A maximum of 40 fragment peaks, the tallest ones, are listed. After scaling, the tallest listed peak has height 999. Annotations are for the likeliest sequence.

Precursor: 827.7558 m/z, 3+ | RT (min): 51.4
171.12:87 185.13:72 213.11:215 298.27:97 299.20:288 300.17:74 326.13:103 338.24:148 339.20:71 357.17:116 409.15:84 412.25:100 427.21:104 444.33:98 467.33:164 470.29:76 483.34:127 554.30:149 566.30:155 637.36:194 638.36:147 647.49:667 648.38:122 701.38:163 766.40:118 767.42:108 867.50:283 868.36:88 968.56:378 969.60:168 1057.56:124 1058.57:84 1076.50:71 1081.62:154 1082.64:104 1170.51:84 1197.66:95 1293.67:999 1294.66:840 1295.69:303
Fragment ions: 338.24 is y2, 467.33 is y3, 566.30 is y4, 637.36 is y5, 766.40 is y6, 867.50 is y7, 968.56 is y8, 1081.62 is y9, 1293.67 is y11, 647.49 is y11 2+, 171.12 is b2, 299.20 is b3, 412.25 is b4, 483.34 is b5, 554.30 is b6, 1057.56 is b11-H2O, 868.36 is y7 iso1, 969.60 is y8 iso1, 1058.57 is b11-H2O iso1, 1082.64 is y9 iso1, 1294.66 is y11 iso1
Ranked matches:
- GIQIAAFSDATIPDITTEAVEYR 0.99
Mods: none; Elemental formula: C110H173N27O38; Mass error: +0.8 ppm; Intensity explained: 71%; Bond coverage: 14 of 22; Protein: Phage tail region protein (Ccel_1502, B8I228); Position in protein: 21-43; Protein's organism: Ruminiclostridium cellulolyticum; Specificity: one end was not made by the enzyme; Order taken from the database: G1-I2, F7-I12, P13-D14, Y22-R23

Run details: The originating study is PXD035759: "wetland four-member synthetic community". The sample: organism: Ruminiclostridium cellulolyticum + Desulfovibrio vulgaris + Methanospirillum hungatei + Methanosaeta concilii; strain: H10 + Hildenborough + JF-1 + GP6; material: cells (quad-culture cell pellet); medium: modified VM medium with 10 g/L cellulose. The digestion used trypsin. The spectra come from LTQ Orbitrap Elite, and fragmentation was by HCD. MS2 resolution: low (0.5 m/z tolerance).